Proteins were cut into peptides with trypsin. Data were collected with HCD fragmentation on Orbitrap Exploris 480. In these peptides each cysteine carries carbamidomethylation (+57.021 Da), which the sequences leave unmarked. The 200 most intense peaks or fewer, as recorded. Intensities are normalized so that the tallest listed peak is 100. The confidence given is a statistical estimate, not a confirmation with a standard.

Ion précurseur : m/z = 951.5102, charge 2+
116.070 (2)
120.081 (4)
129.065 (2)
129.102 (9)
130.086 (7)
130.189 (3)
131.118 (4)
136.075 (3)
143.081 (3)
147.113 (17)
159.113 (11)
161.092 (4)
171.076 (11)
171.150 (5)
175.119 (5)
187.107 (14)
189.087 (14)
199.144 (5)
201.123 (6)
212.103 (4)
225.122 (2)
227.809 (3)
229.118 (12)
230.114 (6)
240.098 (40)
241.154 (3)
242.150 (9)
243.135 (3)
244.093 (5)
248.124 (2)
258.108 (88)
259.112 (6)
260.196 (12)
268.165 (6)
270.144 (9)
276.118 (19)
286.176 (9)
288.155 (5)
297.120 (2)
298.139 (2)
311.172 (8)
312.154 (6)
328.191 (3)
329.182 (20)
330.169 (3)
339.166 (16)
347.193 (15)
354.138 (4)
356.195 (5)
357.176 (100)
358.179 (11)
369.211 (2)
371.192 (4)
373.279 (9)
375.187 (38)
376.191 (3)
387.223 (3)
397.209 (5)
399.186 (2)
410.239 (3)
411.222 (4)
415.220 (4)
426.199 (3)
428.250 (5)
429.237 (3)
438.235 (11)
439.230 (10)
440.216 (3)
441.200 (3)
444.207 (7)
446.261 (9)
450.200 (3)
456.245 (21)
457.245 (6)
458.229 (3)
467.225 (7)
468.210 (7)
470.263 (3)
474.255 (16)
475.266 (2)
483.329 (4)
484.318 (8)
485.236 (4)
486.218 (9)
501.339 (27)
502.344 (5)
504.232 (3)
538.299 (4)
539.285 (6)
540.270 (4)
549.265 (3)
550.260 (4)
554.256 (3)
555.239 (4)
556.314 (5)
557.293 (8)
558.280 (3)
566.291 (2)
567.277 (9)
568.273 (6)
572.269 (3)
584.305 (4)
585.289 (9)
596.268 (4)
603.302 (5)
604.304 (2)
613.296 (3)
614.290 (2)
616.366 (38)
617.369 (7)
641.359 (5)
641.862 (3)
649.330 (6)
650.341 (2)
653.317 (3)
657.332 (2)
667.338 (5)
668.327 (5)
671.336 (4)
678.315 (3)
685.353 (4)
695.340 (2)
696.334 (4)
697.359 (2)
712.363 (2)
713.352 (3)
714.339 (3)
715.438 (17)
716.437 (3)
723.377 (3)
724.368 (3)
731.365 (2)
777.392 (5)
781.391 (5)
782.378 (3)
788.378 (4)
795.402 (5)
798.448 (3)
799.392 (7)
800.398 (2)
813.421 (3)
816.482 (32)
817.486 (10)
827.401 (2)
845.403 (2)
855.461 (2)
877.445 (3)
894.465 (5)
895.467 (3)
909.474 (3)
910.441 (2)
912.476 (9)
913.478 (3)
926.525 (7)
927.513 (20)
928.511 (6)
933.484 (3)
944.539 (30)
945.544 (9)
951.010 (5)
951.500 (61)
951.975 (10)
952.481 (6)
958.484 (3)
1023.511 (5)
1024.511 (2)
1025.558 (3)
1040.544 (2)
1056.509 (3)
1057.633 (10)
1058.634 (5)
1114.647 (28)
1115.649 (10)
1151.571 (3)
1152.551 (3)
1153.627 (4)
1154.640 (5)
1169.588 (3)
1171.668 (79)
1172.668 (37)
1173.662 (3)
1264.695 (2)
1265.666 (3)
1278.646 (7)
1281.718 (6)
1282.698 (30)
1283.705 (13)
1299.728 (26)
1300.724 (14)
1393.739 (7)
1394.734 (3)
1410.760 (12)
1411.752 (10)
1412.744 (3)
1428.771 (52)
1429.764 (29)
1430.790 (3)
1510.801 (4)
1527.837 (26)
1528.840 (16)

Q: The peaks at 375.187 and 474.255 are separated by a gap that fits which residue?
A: The peaks are 99.068 apart, matching valine (V) with residue mass 99.068.

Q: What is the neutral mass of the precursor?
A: By the relation M = (m/z − 1.00728) × 2, M is 1901.006 Da.

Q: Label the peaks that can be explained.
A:
- 147.113: y_1+
- 260.196: y_2+
- 373.279: y_3+
- 501.339: y_4+
- 616.366: y_5+
- 715.438: y_6+
- 816.482: y_7+
- 944.539: y_8+
- 1057.633: y_9+
- 1114.647: y_10+
- 1171.668: y_11+
- 1299.728: y_12+
- 1428.771: y_13+
- 1527.837: y_14+
- 189.087: b_2+
- 276.118: b_3+
- 375.187: b_4+
- 474.255: b_5+
- 603.302: b_6+
- 788.378: b_8+
- 845.403: b_9+
- 958.484: b_10+
- 129.102: y_1-H2O+
- 130.086: y_1-NH3+
- 483.329: y_4-H2O+
- 926.525: y_8-H2O+
- 927.513: y_8-NH3+
- 1154.640: y_11-NH3+
- 1281.718: y_12-H2O+
- 1282.698: y_12-NH3+
- 641.359: y_12-H2O++
- 1410.760: y_13-H2O+
- 1510.801: y_14-NH3+
- 171.076: b_2-H2O+
- 258.108: b_3-H2O+
- 357.176: b_4-H2O+
- 456.245: b_5-H2O+
- 585.289: b_6-H2O+
- 713.352: b_7-H2O+
- 1169.588: b_12-H2O+
- 161.092: a_2+
- 248.124: a_3+
- 347.193: a_4+
- 446.261: a_5+
- 159.113: SV-CO internal
- 171.150: VV-CO internal
- 187.107: SV internal
- 199.144: VV internal
- 201.123: TV internal
- 212.103: QT-H2O internal
- 229.118: VE internal
- 230.114: QT internal
- 242.150: IQ internal
- 244.093: DQ internal
- 268.165: SVV-H2O internal
- 270.144: TSV-H2O internal
- 286.176: SVV internal
- 288.155: TSV internal
- 311.172: QTV-H2O internal
- 329.182: QTV internal
- 356.195: QGGI internal
- 387.223: TSVV internal
- 415.220: SVVE internal
- 444.207: QTVD internal
- 470.263: DQLI internal
- 259.112: b_3-H2O+ 13C
- 358.179: b_4-H2O+ 13C
- 376.191: b_4+ 13C
- 457.245: b_5-H2O+ 13C
- 502.344: y_4+ 13C
- 604.304: b_6+ 13C
- 617.369: y_5+ 13C
- 641.862: y_12-H2O++ 13C
- 716.437: y_6+ 13C
- 817.486: y_7+ 13C
- 928.511: y_8-NH3+ 13C
- 945.544: y_8+ 13C
- 1058.634: y_9+ 13C
- 1115.649: y_10+ 13C
- 1172.668: y_11+ 13C
- 1173.662: y_11+ 13C2
- 1283.705: y_12-NH3+ 13C
- 1300.724: y_12+ 13C
- 1411.752: y_13-H2O+ 13C
- 1412.744: y_13-H2O+ 13C2
- 1429.764: y_13+ 13C
- 1528.840: y_14+ 13C

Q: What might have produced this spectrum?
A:
1) STSVVEQGGIQTVDQLIK | 99%

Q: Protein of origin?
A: Programmed cell death 6-interacting protein (Pdcd6ip, Q9WU78), residues 421 to 438.

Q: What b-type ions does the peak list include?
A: b2, b3, b4, b5, b6, b8, b9 and b10.